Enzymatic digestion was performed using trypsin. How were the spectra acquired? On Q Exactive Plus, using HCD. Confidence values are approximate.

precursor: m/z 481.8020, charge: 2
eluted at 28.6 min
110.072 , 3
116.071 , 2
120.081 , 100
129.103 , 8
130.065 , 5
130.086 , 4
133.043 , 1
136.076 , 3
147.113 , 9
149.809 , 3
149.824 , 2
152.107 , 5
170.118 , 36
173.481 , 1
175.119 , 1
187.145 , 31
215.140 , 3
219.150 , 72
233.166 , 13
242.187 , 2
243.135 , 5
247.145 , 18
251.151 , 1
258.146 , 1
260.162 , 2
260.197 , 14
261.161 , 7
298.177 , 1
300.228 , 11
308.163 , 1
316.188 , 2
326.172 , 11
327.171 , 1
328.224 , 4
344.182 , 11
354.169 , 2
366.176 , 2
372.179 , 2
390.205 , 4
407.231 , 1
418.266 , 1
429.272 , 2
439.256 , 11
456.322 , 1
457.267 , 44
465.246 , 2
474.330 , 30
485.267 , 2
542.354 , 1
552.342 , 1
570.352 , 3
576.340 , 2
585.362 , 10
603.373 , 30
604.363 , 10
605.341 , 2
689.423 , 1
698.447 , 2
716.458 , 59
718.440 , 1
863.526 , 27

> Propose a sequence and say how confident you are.
- VFLEK(+86.04)LK, fairly high

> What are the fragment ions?
immonium F 120.081, y1-H2O 129.103, y1-NH3 130.086, y1 147.113, internal LE-CO 215.140, a2 219.150, internal FL-CO 233.166, y2-H2O 242.187, internal LE 243.135, b2 247.145, y2 260.197, internal FL 261.161, internal K(+86.04)L-CO 300.228, internal EK(+86.04)-CO 316.188, internal EK(+86.04)-H2O 326.172, internal K(+86.04)L 328.224, internal EK(+86.04) 344.182, internal FLE 390.205, internal LEK(+86.04)-H2O 439.256, y3-H2O 456.322, internal LEK(+86.04) 457.267, y3 474.330, internal LEK(+86.04)L 570.352, y4-H2O 585.362, y4 603.373, y5-H2O 698.447, y5 716.458, y6 863.526